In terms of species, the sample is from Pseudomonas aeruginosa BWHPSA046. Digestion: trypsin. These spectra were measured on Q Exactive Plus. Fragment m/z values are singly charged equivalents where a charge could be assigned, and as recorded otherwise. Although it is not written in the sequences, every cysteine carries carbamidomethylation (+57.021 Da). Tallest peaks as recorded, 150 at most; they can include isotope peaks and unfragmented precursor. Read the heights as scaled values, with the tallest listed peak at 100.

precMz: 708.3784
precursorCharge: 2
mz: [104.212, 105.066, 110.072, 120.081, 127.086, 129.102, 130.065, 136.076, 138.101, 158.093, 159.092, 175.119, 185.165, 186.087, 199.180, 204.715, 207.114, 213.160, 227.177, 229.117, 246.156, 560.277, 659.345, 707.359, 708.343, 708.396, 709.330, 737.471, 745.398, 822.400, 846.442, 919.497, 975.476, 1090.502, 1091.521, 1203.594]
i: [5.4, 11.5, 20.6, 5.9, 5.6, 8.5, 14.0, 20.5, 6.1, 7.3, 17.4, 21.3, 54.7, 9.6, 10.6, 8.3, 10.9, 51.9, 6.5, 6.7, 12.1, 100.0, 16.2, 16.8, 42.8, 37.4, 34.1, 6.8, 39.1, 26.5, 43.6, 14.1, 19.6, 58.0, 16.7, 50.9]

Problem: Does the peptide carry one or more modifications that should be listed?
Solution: No modifications to list.

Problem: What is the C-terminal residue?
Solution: Arginine, R.

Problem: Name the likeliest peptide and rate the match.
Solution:
#1 VLLDETSNNAALR (high)

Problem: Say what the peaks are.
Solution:
* 175.119 = y1+
* 745.398 = y7+
* 846.442 = y8+
* 975.476 = y9+
* 1090.502 = y10+
* 1203.594 = y11+
* 213.160 = b2+
* 158.093 = y1-NH3+
* 185.165 = a2+
* 186.087 = int(NA)
* 199.180 = int(LL-CO)
* 227.177 = int(LL)
* 229.117 = int(LD)

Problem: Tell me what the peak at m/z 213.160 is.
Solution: m/z 213.160 represents b2+, namely the first 2 residues (VL), charge 1+.

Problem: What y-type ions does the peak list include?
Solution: y1, y7, y8, y9, y10 and y11.

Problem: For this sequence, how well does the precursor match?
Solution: Calculation gives m/z 708.3781, hence an error of +0.5 ppm.